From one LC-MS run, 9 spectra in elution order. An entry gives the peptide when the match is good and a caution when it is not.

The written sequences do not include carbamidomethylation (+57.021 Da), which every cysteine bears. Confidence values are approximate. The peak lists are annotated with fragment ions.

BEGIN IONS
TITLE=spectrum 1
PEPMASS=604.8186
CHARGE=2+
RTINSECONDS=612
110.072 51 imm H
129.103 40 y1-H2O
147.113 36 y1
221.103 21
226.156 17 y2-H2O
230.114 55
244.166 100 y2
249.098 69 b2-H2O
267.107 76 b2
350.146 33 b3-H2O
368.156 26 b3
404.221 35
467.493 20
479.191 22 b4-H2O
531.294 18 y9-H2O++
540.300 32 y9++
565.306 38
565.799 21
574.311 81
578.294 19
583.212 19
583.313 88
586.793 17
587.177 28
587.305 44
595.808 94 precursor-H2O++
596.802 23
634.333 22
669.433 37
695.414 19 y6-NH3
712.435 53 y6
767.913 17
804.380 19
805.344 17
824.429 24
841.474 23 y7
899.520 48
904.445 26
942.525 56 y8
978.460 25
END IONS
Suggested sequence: EHTEPK[+43.0058]SLPK
Assignment confidence: highly likely
Calculated mass: 1207.6197 Da
From protein: Calpastatin (CAST, P20810)
Species: Homo sapiens

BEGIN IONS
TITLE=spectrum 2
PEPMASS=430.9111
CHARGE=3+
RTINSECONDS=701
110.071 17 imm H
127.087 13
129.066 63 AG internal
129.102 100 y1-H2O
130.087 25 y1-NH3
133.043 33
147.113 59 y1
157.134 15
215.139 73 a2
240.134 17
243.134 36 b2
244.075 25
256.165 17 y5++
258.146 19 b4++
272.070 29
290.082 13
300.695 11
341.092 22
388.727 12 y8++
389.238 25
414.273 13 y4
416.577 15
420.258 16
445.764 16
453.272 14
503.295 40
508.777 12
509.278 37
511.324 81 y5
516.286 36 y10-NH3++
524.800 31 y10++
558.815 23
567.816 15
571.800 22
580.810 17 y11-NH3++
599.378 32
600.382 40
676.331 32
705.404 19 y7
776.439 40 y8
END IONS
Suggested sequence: LETK[+43.0058]AGHPPAVK
Assignment confidence: more likely than not
Alternative assignments: [+43.0058]-LETKAGHPPAVK - less likely
The peaks do not settle the modification site.
From protein: Death-associated protein 1 (DAP, P51397)
Species: Homo sapiens

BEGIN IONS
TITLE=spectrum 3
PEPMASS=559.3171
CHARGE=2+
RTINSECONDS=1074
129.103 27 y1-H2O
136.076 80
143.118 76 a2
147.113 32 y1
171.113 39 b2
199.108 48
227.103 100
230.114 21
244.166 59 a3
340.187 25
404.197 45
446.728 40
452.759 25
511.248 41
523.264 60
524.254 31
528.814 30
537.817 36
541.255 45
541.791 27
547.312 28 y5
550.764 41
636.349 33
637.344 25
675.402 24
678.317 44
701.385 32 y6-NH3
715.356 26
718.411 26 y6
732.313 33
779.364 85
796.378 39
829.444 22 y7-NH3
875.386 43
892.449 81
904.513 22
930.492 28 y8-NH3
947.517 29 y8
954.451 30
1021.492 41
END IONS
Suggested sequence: GLTQK[+43.0058]DLATK
Assignment confidence: about even

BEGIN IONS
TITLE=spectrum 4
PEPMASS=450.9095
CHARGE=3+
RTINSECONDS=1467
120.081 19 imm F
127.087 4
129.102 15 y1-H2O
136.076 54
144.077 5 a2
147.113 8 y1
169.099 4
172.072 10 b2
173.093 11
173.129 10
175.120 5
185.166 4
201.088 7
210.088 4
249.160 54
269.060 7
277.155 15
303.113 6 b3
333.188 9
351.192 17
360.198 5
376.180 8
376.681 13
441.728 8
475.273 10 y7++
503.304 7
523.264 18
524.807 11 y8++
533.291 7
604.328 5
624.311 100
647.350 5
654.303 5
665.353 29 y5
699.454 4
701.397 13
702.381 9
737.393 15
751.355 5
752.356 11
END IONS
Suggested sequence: NGMVLK[+43.0058]PHFHK
Assignment confidence: highly likely
Calculated mass: 1349.7027 Da
From protein: Large ribosomal subunit protein eL13 (RPL13, P26373)
Species: Homo sapiens

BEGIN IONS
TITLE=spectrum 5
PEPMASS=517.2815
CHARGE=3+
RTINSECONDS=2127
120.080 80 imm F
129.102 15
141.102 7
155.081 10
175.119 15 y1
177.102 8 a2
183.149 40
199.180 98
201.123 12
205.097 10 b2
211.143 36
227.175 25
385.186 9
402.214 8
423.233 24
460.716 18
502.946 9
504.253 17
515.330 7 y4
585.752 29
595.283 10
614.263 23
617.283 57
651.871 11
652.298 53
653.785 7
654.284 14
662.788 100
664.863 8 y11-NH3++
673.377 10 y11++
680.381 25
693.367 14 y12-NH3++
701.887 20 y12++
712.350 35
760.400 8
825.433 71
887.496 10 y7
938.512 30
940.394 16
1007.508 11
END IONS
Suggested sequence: FGSSK[+43.0058]IDKELINR
Assignment confidence: less likely
Alternative assignments: FGSSKIDK[+43.0058]ELINR - less likely
The peaks do not settle the modification site.

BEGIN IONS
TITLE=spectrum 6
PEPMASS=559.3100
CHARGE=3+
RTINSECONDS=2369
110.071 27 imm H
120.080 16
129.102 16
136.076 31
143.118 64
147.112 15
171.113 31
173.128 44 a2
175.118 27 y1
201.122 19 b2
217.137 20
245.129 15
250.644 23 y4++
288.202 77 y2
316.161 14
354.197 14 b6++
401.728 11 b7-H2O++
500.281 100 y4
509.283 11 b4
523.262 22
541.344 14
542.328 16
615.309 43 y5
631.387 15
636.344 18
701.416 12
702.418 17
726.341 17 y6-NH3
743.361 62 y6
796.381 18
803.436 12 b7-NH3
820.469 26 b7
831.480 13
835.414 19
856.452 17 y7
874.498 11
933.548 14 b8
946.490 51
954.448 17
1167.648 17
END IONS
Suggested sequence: TVK[+43.0058]HPTLLQDPDLR
Assignment confidence: highly likely
Calculated mass: 1674.9053 Da
From protein: Sorting nexin-2 (SNX2, O60749)
Species: Homo sapiens

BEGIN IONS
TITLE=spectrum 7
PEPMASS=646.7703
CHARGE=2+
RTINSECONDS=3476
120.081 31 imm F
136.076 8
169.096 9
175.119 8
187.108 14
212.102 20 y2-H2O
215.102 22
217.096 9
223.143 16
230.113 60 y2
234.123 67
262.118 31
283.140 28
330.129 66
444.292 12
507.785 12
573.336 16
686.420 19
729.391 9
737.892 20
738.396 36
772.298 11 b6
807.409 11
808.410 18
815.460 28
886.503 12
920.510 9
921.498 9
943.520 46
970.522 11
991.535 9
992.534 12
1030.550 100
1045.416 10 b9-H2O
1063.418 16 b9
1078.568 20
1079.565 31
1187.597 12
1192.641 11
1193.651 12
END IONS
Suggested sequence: HGFDEWFGSPN
Assignment confidence: about even

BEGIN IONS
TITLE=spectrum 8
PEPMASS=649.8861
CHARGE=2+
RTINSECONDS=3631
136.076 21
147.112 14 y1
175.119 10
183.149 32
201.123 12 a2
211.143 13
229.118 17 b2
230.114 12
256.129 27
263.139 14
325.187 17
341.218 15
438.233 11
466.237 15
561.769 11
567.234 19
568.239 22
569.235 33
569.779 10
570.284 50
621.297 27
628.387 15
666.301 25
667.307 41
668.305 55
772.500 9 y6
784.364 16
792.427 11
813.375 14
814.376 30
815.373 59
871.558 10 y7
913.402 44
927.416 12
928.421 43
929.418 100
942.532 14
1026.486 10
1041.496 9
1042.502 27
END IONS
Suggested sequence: LDAQVK[+43.0058]ELVLK
Assignment confidence: about even

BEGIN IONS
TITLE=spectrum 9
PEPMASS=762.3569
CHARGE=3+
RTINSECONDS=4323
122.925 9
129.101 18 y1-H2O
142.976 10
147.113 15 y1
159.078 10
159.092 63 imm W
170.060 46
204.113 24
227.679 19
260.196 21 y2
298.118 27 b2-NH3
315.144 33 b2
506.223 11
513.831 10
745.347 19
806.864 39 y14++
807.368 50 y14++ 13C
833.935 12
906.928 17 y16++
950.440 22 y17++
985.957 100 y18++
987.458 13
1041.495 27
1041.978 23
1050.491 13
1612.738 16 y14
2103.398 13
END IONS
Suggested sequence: WQASSLPADDLCTENAIMLK and a sodium ion in place of a proton (+21.982 Da), position not fixed by the fragments
Assignment confidence: about even

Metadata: The sample was obtained from Homo sapiens. Proteomic analysis of colon biopsy tissue from ulcerative colitis patients, comparing responders and non-responders to infliximab, and severe versus mild disease without infliximab history. The aim is to identify candidate drug targets and predictors of non-response to infliximab. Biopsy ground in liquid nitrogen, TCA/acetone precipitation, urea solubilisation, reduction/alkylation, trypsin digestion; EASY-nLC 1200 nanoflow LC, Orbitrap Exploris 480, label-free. Recorded for this sample: material: colon biopsy tissue; clinical group: severe ulcerative colitis; treatment: none (no infliximab history). The digesting enzyme was trypsin. Instrument: Orbitrap Exploris 480, HCD.